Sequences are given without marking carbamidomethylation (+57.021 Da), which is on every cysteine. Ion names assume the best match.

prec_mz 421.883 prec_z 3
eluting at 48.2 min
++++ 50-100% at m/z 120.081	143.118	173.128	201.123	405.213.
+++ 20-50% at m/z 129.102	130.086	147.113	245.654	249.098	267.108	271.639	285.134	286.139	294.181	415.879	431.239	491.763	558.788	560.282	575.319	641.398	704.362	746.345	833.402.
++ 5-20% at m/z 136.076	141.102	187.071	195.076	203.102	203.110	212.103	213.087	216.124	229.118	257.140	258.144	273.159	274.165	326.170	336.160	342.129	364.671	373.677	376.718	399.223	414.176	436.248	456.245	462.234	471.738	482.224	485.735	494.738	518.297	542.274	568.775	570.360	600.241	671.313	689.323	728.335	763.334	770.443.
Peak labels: no ion series assigned
Proposed sequence: none found

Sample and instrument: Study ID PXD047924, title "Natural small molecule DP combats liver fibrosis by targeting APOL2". Source organism: Homo sapiens. Sample conditions: strain: LX-2; material: hepatic stellate cells (live-cell labeling); comparison: 20 µM DP-PT probe versus 20 µM DP-PT probe plus 100 µM DP. Proteins were digested with trypsin. Mass spectrometer: Q Exactive. Fragmentation method: HCD.